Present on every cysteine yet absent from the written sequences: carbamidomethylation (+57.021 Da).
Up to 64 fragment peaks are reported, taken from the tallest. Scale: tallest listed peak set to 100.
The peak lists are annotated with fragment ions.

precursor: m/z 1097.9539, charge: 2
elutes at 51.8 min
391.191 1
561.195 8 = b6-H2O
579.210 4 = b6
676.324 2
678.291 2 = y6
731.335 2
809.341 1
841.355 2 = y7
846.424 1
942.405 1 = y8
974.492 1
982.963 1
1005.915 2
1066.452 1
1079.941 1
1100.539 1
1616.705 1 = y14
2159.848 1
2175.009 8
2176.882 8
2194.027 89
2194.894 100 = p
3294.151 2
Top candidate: EGSM[Oxidation]GTPDTDVFTYSEEGEK
Confidence: 0.60
Neutral mass: 2193.893 Da

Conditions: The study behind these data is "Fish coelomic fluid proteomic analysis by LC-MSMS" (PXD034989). The proteins were cleaved with trypsin. Recorded on timsTOF Pro.